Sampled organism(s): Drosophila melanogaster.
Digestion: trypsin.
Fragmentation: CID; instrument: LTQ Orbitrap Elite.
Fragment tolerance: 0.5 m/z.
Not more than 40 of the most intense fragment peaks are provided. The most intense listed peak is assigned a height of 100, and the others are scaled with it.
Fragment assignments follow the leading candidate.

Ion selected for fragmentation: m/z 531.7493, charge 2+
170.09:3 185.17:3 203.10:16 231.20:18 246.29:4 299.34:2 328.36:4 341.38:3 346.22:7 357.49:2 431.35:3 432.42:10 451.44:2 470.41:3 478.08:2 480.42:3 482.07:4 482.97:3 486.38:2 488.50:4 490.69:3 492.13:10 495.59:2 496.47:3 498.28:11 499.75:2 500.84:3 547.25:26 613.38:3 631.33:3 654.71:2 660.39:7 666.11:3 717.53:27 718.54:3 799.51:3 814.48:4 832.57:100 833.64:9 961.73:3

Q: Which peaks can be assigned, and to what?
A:
* 203.10 = a2
* 231.20 = b2
* 246.29 = y2
* 328.36 = b3-18
* 346.22 = b3
* 432.42 = y4
* 498.28 = b5-18
* 547.25 = y5
* 613.38 = b6-18
* 631.33 = b6
* 717.53 = y7
* 718.54 = y7 M+1
* 799.51 = b8-18
* 814.48 = y8-18
* 832.57 = y8
* 833.64 = y8 M+1
* 961.73 = y9

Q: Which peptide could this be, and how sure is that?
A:
* TEDGLDGEVK	0.99

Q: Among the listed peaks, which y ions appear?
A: y2, y4, y5, y7, y8 and y9.

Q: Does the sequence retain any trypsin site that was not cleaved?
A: No.

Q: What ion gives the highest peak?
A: Ion y8 is the peak at m/z 832.57: the last 8 residues (DGLDGEVK), charge 1+.

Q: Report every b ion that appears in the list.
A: b2, b3 and b6.